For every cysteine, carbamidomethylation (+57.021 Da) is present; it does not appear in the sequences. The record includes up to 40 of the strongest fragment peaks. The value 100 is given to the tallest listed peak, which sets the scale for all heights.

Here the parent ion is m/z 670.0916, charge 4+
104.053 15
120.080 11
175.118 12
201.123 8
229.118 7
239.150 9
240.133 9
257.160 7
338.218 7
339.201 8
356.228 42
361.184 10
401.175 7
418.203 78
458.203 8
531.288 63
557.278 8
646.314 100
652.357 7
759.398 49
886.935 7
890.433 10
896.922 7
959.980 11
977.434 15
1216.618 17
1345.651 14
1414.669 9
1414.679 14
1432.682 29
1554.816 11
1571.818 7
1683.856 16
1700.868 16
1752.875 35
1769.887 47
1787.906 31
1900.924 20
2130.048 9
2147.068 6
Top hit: QKVPPVLQVLHCGDESMLDIGGER (prob. 0.90)
Modifications: only the fixed ones | Chemical formula: C114H189N33O37S2 | Precursor mass error: +0.3 ppm | Explained intensity: 79% | Cleavages seen: 11 of 23 | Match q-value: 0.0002 | Neutral mass: 2676.337 Da
Ion assignments:
  104.053 imm. M
  120.080 b(2)-H2O^2
  175.118 y(1)
  201.123 int LD-CO
  229.118 int LD
  239.150 b(2)-H2O
  240.133 b(2)-NH3
  257.160 b(2)
  338.218 b(3)-H2O
  339.201 b(3)-NH3
  356.228 b(3)
  361.184 y(3)
  401.175 y(4)-NH3
  418.203 y(4)
  531.288 y(5)
  646.314 y(6)
  759.398 y(7)
  890.433 y(8)
  959.980 b(17)^2
  1554.816 b(14)-NH3
  1571.818 b(14)
  1683.856 b(15)-NH3
  1700.868 b(15)
  1769.887 b(16)-H2O
  1787.906 b(16)
  1900.924 b(17)-H2O
  2130.048 b(19)-NH3
  2147.068 b(19)

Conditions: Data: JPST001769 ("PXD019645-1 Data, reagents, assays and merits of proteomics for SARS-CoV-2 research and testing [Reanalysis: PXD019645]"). The proteins underwent trypsin digestion. The mass spectrometer used for acquisition was Orbitrap Fusion Lumos.